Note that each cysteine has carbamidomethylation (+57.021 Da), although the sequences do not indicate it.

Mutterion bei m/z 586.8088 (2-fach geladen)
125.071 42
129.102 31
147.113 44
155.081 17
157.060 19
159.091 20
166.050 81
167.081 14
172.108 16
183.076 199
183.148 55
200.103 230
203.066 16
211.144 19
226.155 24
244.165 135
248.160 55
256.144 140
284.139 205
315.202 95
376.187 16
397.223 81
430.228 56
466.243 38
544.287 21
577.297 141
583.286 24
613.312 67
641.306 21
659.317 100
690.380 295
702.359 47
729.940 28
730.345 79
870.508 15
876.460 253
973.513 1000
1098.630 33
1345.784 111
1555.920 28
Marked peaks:
y1: 147.113
y2: 244.165
y3: 315.202
y4: 430.228
y5: 577.297
y6: 690.380
y7: 876.460
y8: 973.513
b2: 200.103
y1-18: 129.102
y2-18: 226.155
b2-17: 183.076
a2: 172.108
int(PW-28): 256.144
int(PW): 284.139
int(LFD): 376.187
int(PWL): 397.223
int(PWLF): 544.287
int(PWLFD): 659.317
Imm-W: 159.091
Ranked matches:
1. AQPWLFDAPK, very high
PTMs: none | Precursor mass error: +0.4 ppm | Bond coverage: 8 of 9 | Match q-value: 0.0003

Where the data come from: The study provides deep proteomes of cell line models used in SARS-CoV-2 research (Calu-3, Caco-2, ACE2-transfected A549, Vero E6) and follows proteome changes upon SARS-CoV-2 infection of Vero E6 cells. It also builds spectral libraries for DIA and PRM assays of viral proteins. Recorded for this sample: material: cells. Cleavage enzyme: trypsin. Note that the instrument was Orbitrap Fusion Lumos.